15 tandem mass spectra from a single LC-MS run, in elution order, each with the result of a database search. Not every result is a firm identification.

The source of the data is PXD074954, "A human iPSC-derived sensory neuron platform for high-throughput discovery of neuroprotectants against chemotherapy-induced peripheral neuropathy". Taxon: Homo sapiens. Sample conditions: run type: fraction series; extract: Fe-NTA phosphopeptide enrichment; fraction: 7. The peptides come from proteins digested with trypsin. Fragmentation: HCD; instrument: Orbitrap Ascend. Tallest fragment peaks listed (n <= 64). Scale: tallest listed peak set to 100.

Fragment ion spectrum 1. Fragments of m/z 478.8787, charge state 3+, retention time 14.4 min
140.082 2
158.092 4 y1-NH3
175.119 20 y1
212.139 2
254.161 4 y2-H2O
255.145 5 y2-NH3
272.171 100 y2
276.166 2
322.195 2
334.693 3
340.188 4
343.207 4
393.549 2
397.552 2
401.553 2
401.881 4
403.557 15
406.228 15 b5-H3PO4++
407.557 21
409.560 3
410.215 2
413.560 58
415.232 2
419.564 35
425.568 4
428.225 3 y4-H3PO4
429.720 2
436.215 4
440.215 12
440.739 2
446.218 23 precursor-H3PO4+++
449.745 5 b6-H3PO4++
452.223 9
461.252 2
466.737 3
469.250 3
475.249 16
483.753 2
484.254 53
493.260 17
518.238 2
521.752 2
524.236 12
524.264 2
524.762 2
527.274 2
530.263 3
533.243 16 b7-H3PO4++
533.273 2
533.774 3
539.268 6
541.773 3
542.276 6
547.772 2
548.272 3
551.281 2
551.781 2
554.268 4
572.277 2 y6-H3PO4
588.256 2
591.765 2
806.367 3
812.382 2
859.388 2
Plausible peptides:
1) (+304.21)-S(+79.97)HRGSSS(+79.97)PR: possible
2) (+304.21)-SHRGS(+79.97)SS(+79.97)PR: possible

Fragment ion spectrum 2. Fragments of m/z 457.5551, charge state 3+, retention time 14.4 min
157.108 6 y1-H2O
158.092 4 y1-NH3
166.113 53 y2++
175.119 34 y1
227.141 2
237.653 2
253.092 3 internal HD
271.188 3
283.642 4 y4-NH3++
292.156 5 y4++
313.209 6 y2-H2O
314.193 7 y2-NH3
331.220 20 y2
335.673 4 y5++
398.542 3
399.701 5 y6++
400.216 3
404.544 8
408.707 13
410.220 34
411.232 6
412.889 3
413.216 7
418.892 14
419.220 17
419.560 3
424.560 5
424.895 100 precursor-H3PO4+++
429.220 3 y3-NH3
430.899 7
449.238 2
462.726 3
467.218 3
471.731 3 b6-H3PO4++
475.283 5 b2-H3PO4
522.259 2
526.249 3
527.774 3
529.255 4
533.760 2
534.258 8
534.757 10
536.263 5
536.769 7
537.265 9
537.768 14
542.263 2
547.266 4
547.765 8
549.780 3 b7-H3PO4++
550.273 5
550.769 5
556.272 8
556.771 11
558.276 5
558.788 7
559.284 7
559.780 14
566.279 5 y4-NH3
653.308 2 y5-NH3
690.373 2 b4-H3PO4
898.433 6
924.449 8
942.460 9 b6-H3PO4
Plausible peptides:
1) (+304.21)-T(+79.97)SQSHDRR: possible
2) (+304.21)-TS(+79.97)QSHDRR: possible

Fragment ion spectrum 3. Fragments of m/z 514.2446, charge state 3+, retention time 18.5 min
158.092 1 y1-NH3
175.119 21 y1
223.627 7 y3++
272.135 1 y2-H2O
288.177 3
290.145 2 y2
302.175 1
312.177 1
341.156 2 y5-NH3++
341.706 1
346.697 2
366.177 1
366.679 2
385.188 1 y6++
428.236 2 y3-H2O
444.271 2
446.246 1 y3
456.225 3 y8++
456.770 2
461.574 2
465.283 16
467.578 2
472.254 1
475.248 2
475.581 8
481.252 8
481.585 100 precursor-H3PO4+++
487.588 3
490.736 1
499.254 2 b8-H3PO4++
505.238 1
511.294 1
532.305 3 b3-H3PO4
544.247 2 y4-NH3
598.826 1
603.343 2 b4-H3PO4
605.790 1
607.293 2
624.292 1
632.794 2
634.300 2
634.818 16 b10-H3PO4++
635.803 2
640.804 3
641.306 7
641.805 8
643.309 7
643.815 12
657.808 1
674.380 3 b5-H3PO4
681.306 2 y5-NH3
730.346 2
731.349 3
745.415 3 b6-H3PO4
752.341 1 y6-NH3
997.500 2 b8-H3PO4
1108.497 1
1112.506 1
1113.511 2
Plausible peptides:
1) (+304.21)-S(+79.97)ASAAAHDRDR: likely
2) (+304.21)-SAS(+79.97)AAAHDRDR: unlikely

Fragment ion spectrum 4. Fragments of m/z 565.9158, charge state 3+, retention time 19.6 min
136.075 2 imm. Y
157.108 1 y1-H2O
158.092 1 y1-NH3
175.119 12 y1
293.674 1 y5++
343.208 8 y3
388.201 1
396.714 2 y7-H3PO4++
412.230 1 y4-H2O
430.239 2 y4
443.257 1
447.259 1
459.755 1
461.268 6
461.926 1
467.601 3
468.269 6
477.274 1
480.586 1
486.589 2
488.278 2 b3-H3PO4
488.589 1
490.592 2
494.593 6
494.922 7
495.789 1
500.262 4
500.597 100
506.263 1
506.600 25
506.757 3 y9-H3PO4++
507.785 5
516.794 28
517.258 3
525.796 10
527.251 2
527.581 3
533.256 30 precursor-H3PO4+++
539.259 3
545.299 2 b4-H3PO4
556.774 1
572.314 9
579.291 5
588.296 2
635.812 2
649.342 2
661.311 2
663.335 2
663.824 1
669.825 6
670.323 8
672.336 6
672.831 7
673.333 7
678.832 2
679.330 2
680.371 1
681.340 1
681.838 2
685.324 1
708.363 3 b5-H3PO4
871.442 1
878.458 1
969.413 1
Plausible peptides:
1) (+304.21)-GGS(+79.97)GYHS(+79.97)RSPAR: possible
2) (+304.21)-GGS(+79.97)GYHSRS(+79.97)PAR: unlikely

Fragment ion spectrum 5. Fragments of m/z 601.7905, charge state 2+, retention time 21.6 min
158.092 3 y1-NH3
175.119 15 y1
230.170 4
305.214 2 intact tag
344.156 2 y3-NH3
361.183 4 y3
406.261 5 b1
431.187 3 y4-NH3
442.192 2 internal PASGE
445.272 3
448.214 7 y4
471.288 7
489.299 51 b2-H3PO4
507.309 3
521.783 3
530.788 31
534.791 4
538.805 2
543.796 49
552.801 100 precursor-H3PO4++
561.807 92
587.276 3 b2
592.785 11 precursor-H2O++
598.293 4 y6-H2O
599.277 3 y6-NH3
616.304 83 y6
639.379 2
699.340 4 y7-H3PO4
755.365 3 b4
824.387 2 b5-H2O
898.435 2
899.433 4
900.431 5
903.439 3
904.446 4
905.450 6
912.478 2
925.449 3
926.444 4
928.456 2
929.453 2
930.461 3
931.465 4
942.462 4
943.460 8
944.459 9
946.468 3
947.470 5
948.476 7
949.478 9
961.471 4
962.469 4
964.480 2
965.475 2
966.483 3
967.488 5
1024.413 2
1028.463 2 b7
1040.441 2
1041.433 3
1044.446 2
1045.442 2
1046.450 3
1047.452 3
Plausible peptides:
1) (+304.21)-TT(+79.97)PASGER: confident

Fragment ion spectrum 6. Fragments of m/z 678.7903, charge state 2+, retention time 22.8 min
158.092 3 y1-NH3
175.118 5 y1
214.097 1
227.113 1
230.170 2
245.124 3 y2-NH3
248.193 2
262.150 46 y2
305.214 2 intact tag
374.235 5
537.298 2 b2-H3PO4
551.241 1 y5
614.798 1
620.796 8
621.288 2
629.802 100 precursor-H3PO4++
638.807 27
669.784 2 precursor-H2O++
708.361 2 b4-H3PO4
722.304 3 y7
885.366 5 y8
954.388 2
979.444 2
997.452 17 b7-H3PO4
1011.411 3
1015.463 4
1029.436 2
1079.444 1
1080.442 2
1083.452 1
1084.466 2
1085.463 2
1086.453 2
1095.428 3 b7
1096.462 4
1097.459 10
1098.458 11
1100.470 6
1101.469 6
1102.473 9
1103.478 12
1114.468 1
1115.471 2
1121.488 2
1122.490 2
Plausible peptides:
1) (+304.21)-S(+79.97)YGNSSDSR: confident

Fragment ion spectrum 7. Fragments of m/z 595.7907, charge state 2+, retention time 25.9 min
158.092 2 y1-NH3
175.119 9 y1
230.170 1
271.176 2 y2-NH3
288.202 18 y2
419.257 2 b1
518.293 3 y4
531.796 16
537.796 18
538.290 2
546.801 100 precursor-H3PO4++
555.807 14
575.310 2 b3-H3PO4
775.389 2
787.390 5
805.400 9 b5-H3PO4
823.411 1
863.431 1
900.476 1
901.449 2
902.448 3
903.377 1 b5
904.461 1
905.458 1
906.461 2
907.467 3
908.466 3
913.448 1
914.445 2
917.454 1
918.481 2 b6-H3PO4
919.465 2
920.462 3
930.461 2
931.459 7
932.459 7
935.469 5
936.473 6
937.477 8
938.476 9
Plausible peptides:
1) (+304.21)-NSS(+79.97)TEIR: possible
2) (+304.21)-NS(+79.97)STEIR: possible

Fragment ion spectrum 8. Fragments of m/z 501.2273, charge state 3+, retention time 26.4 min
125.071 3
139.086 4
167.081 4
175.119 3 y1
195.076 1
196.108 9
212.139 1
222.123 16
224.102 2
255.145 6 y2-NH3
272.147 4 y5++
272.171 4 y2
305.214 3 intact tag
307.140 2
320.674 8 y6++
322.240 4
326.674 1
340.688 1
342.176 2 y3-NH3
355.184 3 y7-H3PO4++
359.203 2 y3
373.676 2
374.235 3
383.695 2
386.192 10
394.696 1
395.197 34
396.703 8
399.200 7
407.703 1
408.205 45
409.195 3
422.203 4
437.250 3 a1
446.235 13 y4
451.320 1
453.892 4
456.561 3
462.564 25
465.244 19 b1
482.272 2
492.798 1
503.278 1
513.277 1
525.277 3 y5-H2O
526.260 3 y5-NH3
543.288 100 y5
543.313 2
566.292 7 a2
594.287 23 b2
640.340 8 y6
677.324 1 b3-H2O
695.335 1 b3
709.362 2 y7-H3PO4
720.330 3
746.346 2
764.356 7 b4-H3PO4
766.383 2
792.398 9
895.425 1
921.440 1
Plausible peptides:
1) (+304.21)-C(+57.02)ETS(+79.97)PPSSPR: confident

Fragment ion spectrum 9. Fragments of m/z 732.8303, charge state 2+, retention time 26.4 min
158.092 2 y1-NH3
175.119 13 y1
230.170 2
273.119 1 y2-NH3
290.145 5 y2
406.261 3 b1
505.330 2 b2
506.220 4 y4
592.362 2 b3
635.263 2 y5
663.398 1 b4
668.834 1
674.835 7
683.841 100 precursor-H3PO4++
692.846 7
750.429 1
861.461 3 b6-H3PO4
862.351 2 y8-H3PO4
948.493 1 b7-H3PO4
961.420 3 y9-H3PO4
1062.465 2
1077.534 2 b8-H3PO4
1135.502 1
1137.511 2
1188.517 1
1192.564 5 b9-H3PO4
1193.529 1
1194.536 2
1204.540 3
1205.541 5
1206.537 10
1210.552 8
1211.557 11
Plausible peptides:
1) (+304.21)-TVSAS(+79.97)ESEDR: probable

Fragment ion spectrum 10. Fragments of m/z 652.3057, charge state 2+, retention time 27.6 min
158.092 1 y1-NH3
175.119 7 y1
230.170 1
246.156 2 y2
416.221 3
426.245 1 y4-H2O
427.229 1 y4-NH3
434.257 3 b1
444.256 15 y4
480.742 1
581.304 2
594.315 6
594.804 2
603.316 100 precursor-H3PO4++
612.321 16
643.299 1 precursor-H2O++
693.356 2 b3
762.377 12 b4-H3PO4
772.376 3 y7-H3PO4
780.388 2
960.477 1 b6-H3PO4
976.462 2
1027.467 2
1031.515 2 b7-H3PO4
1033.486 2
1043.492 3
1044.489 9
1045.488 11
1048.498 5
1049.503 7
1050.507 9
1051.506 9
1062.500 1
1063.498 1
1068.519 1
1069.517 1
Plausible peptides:
1) (+304.21)-EC(+57.02)VS(+79.97)PTAR: confident

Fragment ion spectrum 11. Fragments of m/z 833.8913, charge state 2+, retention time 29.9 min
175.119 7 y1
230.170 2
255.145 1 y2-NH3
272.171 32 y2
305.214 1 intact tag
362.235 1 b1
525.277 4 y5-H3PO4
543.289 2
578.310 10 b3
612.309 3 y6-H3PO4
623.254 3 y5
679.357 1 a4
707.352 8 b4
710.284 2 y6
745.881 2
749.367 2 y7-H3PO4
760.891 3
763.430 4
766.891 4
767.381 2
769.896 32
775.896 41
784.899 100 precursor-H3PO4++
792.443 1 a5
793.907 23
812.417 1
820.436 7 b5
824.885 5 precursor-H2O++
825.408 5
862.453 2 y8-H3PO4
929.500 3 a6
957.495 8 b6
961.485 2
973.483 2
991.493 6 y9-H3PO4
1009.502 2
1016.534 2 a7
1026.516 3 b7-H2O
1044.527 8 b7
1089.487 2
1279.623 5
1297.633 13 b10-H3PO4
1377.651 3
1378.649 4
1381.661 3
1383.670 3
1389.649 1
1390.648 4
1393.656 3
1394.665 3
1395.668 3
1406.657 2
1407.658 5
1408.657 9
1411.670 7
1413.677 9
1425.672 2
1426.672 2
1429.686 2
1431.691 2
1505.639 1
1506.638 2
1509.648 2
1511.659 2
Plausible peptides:
1) (+304.21)-GTDELHSPSS(+79.97)PR: probable
2) (+304.21)-GTDELHSPS(+79.97)SPR: unlikely

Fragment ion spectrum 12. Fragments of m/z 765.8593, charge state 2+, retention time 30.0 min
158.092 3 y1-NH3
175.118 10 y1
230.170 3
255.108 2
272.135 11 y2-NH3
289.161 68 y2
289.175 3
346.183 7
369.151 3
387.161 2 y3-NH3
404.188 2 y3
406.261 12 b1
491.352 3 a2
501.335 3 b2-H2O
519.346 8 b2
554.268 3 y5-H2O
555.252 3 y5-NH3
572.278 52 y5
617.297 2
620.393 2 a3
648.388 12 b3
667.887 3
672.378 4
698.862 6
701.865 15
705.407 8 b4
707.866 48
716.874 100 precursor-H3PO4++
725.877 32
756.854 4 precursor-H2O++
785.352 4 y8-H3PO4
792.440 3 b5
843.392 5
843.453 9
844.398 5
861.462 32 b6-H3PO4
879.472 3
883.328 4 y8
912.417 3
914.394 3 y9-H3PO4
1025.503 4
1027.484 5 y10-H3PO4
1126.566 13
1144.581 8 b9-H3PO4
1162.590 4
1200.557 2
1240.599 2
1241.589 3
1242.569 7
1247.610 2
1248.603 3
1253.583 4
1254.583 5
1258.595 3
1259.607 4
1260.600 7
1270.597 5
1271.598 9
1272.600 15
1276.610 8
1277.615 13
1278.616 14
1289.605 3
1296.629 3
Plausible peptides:
1) (+304.21)-TIEGSS(+79.97)PADNR: confident

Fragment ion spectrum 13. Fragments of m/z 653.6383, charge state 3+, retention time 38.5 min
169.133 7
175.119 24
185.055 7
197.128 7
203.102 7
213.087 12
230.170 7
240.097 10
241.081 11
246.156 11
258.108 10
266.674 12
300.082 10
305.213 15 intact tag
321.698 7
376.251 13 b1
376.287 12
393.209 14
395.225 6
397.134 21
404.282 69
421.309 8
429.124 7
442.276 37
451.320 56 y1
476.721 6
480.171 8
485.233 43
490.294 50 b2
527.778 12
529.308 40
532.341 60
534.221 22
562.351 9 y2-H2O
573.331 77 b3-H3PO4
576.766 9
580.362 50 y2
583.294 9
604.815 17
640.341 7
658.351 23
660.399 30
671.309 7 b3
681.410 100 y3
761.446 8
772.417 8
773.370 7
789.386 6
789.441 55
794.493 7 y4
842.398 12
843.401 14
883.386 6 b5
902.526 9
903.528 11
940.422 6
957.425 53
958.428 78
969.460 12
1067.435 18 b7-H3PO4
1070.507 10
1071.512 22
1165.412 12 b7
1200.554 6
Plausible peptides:
1) (+304.21)-ANT(+79.97)PDS(+79.97)DITEK(+304.21): confident

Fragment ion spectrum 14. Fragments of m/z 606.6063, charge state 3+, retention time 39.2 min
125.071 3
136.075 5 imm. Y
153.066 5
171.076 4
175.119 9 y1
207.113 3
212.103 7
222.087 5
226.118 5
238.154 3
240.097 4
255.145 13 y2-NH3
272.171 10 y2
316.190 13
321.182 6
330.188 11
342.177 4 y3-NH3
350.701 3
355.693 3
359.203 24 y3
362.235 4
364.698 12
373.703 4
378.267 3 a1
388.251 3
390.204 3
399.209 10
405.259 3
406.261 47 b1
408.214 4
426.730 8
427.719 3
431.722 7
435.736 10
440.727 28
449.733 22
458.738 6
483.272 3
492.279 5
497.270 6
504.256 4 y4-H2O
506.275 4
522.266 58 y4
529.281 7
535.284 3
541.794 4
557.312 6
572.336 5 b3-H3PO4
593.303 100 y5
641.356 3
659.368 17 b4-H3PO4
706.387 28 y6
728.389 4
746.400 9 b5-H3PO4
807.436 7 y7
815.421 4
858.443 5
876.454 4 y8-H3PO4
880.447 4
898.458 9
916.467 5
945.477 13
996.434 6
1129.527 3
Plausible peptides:
1) (+304.21)-TPS(+79.97)SSS(+79.97)TLAYSPR: likely
2) (+304.21)-TPSS(+79.97)SS(+79.97)TLAYSPR: unlikely

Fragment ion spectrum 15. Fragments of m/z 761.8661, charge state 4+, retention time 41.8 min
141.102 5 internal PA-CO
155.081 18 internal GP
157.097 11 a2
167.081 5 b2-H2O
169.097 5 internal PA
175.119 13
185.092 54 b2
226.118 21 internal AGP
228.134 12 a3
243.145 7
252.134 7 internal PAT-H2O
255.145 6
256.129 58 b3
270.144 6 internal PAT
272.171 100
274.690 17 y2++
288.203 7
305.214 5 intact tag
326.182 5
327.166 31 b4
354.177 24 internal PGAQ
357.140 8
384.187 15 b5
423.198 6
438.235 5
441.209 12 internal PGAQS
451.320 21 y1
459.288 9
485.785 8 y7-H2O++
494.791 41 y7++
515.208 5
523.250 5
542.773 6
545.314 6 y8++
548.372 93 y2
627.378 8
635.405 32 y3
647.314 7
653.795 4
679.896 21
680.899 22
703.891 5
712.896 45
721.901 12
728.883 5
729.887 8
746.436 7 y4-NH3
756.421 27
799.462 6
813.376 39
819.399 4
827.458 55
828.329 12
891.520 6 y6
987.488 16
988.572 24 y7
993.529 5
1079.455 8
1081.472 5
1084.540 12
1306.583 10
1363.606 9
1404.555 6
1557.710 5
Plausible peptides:
1) (+42.01)-AAAAGPGAALS(+79.97)PRPC(+57.02)DSDPATPGAQSPK(+304.21): likely
2) (+42.01)-AAAAGPGAALSPRPC(+57.02)DS(+79.97)DPATPGAQSPK(+304.21): unlikely